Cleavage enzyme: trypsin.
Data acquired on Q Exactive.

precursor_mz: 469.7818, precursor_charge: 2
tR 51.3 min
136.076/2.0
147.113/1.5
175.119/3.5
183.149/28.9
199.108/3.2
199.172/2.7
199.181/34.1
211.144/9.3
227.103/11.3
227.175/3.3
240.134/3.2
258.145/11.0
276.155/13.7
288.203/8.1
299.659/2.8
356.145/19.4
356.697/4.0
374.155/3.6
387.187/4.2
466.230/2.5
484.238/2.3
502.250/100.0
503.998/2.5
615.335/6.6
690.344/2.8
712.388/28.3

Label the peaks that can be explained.
147.113 is y1, 183.149 is int(LP-CO), 199.108 is int(PE-CO), 199.181 is a2, 211.144 is int(LP), 227.103 is int(PE), 227.175 is b2, 258.145 is y2-H2O, 276.155 is y2, 299.659 is y5-NH3++, 356.145 is int(PEE), 356.697 is y6++, 387.187 is y3-H2O, 484.238 is y4-H2O, 502.250 is y4, 615.335 is y5, 712.388 is y6

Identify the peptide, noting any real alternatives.
LLPLPEEK 0.99